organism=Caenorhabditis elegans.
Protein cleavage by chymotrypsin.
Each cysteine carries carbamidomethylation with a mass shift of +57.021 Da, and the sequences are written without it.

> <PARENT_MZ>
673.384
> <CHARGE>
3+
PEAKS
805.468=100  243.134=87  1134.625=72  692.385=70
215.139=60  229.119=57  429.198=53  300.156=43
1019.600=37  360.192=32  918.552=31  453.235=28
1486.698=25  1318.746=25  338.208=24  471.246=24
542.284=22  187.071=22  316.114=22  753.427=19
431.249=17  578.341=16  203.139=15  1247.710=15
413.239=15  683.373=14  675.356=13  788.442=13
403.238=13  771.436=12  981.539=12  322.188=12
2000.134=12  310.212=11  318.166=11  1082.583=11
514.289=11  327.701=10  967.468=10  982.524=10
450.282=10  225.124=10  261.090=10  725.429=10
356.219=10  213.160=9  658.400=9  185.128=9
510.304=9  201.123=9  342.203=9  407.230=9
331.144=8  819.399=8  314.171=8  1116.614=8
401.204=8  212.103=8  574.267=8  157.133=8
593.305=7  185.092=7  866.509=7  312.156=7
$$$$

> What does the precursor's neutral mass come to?
From (m/z − 1.00728) × 3 we get 2017.130 Da.

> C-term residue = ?
F (phenylalanine).

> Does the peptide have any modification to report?
None to report.

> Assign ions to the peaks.
y2 at 322.188 | y3 at 450.282 | y4 at 578.341 | y5 at 692.385 | y6 at 805.468 | y6(2+) at 403.238 | y7 at 918.552 | y8 at 1019.600 | y8(2+) at 510.304 | y9 at 1134.625 | y10 at 1247.710 | y11 at 1318.746 | y15(2+) at 866.509 | b8 at 771.436 | y5-NH3 at 675.356 | y6-NH3 at 788.442 | y9-H2O at 1116.614 | b2-H2O at 212.103 | b7-NH3 at 683.373 | b8-H2O at 753.427 | b10-H2O at 981.539 | b10-NH3 at 982.524 | b11-H2O at 1082.583 | b11-NH3(2+) at 542.284 | internal-AI-CO at 157.133 | internal-AI at 185.128 | internal-ID-CO at 201.123 | internal-TI at 215.139 | internal-ID at 229.119 | internal-AID at 300.156 | internal-AIDT at 401.204 | internal-IAID at 413.239

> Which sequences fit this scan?
  QTGKTAIAIDTIINQKRF | 99%